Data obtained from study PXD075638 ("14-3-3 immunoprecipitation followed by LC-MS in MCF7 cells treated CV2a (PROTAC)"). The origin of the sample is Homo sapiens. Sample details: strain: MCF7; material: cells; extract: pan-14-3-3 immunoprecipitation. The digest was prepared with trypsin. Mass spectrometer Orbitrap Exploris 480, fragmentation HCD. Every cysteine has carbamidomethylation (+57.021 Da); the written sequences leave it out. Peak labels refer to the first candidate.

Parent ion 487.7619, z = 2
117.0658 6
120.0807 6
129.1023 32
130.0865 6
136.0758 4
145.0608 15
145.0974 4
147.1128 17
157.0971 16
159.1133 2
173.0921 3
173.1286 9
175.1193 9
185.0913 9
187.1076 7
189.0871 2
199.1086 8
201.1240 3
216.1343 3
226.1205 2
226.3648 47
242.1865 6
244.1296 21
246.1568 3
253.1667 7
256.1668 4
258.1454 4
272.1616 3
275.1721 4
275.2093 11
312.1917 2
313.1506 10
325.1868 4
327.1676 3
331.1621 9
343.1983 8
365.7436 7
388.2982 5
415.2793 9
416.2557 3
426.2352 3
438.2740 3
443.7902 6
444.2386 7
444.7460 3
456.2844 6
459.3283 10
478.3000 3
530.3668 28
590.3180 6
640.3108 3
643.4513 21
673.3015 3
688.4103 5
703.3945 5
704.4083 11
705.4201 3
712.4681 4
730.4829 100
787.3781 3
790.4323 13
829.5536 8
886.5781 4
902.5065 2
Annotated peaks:
147.1128 y(1)
275.1721 y(2)
590.3180 y(5)
703.3945 y(6)
790.4323 y(7)
444.2386 y(8) 2+
185.0913 b(2)
129.1023 y(1)-H2O
130.0865 y(1)-NH3
258.1454 y(2)-NH3
343.1983 y(6)-H2O 2+
157.0971 a(2)
244.1296 a(3)
Possible peptides:
#1 SPSIDSIQK (very high, 99%)
PTMs: none; Theoretical neutral mass: 973.5080 Da; Precursor error: +1.3 ppm; Matched intensity: 25%; Bonds covered: 6 of 8; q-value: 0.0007; Residues whose order the peaks leave open: D5-I7
Likely interfering peptide: SGVSLAALKK (2+, m/z 487.30): b(2) 145.0608, y(2) 275.2093, b(4) 331.1621, y(4) 459.3283, y(5) 530.3668, y(6) 643.4513, y(7) 730.4829, y(8) 829.5536, y(9) 886.5781